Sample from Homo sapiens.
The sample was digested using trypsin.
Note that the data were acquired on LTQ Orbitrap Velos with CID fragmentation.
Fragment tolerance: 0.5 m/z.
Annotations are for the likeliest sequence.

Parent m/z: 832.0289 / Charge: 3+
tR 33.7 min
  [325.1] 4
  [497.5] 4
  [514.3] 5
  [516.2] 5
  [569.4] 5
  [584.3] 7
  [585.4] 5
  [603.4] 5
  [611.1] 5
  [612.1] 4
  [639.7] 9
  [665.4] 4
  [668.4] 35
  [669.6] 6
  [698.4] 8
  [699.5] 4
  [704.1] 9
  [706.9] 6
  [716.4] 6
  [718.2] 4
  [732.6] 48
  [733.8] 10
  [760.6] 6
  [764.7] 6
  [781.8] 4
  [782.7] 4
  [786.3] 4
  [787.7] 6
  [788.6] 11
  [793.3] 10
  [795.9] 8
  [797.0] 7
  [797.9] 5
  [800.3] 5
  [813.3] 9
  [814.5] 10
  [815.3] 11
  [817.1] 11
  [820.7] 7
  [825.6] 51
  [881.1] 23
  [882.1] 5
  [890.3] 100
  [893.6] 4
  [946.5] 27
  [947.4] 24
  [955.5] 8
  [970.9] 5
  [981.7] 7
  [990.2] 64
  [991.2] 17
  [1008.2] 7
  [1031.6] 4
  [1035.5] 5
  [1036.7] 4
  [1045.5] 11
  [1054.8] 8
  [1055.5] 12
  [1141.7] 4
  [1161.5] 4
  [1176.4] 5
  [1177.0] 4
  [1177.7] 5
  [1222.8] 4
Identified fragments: b5+ = 516.2, b6+ = 603.4, y13++ = 639.7, y14++ = 668.4, y15++ = 704.1, b7+ = 716.4, y16++ = 732.6, y18++ = 825.6, y19-H2O++ = 881.1, y19++ = 890.3, y8+ = 893.6, y20++ or y9-H2O+ = 946.5, y21++ = 990.2, b10+ = 1031.6, y10+ = 1035.5, y10+ 13C = 1036.7, y22-H2O++ = 1045.5
Ranked matches:
- AADEESLEGEGAGGADAAEESSGTKR (confidence 0.99)
Modifications: none; Monoisotopic mass: 2493.0739 Da; Error: -3.6 ppm; Intensity explained: 56%; Cleavages seen: 10 of 25; From protein: Protein cramped-like (CRAMP1, Q96RY5); Neutral mass: 2493.065 Da